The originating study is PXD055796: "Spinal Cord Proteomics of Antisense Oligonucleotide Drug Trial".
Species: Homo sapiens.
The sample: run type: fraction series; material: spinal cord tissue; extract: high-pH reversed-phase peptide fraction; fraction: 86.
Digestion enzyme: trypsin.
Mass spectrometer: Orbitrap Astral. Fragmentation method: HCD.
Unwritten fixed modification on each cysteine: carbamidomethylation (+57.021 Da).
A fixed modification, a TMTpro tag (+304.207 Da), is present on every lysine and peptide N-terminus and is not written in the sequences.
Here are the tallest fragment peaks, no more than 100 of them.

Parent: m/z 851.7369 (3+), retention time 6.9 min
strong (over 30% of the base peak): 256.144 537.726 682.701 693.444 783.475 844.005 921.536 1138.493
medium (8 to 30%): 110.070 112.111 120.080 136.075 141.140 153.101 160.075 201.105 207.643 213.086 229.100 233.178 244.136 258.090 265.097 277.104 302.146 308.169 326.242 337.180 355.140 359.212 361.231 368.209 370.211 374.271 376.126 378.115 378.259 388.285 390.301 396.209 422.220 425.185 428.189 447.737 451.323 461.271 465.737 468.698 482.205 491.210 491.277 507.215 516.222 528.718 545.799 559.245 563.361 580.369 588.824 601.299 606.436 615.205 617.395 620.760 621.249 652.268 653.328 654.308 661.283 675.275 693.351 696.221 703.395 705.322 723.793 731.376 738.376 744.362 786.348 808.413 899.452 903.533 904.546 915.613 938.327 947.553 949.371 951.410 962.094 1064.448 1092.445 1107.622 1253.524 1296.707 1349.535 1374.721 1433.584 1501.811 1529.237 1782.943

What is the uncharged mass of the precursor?
Neutral mass = 3 × (m/z − 1.00728) = 2552.189 Da.

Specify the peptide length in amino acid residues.
Peptide length = 15 residues.

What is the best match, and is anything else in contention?
CHDCSQPCPWPMIEK
Match probability: 99%

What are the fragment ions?
- 110.070: imm. H
- 355.140: internal-PCP
- 376.126: internal-CSQ
- 451.323: y1
- 461.271: y5^2
- 537.726: b6-H2O^2
- 545.799: y6-NH3^2
- 580.369: y2
- 675.275: b8^2
- 693.444: y3
- 723.793: b9^2
- 731.376: y9^2
- 903.533: y5-H2O
- 921.536: y5
- 1064.448: a6
- 1092.445: b6
- 1107.622: y6
- 1349.535: b8